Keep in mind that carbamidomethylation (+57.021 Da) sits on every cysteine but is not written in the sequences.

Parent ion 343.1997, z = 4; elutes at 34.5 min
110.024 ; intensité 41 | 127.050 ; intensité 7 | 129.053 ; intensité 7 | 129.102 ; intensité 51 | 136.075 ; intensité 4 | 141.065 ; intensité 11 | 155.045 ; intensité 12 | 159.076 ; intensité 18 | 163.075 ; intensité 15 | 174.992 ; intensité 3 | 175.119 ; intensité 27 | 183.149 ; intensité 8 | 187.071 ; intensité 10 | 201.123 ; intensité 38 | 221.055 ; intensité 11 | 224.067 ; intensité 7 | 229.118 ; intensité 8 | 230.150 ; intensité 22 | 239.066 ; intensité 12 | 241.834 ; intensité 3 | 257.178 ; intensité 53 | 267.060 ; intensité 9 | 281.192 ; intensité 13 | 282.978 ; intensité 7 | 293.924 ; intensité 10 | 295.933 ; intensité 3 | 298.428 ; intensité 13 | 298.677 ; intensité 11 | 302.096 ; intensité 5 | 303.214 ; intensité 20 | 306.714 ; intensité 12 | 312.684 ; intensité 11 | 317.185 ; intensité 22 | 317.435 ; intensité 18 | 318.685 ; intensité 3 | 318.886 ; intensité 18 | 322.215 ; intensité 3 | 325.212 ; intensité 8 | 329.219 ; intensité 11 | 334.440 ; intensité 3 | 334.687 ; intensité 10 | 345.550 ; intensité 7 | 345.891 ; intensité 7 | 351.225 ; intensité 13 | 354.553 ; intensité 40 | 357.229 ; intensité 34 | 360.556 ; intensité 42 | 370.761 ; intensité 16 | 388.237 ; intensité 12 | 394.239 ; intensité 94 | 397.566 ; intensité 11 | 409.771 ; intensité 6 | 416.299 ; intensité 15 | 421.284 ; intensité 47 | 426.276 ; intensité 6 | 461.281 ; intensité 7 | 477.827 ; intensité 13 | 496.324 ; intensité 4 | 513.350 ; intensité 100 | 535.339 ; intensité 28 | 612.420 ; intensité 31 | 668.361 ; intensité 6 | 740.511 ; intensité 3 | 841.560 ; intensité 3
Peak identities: 155.045 is b2-NH3 | 159.076 is internal-GE-CO | 175.119 is y1 | 187.071 is internal-GE | 201.123 is internal-DL-CO | 229.118 is internal-DL | 230.150 is internal-TK | 257.178 is y4++ | 281.192 is y7+++ | 302.096 is internal-GED | 303.214 is y2 | 306.714 is y5++ | 318.886 is y8+++ | 329.219 is internal-TKV | 357.229 is y9+++ | 370.761 is y6++ | 416.299 is y3 | 421.284 is y7++ | 477.827 is y8++ | 496.324 is y4-NH3 | 513.350 is y4 | 535.339 is y9++ | 612.420 is y5 | 740.511 is y6 | 841.560 is y7
Candidate peptides:
1) NGEDLTKVPLKR (0.99)
Calculated monoisotopic mass: 1368.7725 Da; Error: -2.1 ppm; Share of listed intensity explained: 50%; Bonds covered: 9 of 11; Observed mass: 1368.770 Da; Order taken from the database: N1-E3

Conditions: The sample comes from Homo sapiens. Precursor fragmentation: HCD.